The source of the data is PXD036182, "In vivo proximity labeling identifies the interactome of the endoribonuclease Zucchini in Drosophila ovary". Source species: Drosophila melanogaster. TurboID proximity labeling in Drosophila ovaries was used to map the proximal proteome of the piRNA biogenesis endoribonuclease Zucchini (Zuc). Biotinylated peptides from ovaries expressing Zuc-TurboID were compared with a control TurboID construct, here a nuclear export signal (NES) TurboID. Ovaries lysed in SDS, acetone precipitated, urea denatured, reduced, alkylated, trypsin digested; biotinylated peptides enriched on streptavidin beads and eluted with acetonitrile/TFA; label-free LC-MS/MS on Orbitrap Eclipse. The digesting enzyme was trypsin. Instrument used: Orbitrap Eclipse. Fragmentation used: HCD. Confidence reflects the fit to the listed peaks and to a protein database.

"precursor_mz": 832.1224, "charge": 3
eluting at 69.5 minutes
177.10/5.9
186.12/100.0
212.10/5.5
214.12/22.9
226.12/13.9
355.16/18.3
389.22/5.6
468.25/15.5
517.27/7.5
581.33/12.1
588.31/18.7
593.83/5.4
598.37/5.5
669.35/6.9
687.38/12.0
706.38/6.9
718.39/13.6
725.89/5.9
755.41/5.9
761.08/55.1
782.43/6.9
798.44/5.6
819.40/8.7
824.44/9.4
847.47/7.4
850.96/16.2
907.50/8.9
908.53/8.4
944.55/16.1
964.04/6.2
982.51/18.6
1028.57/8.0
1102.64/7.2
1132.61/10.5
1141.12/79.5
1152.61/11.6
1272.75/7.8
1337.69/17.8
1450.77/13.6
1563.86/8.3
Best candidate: [+57.0215]-GVPQEIIHLIGQGISAHVAGAAGNK 65% / anything else 35%
Matched peaks: y4 = 389.22, y6 = 517.27, y7 = 588.31, y8 = 687.38, y9 = 824.44, y11 = 982.51, y13 = 1152.61, y15 = 1337.69, y15++ = 669.35, y16 = 1450.77, y16++ = 725.89, y17 = 1563.86, y17++ = 782.43, y18++ = 850.96, y19++ = 907.50, y20++ = 964.04, y21++ = 1028.57, y23++ = 1141.12, y23+++ = 761.08, b2 = 214.12, y23-NH3++ = 1132.61, a2 = 186.12, int PQ = 226.12, int PQE = 355.16, int PQEI = 468.25, int PQEII = 581.33, int PQEIIH = 718.39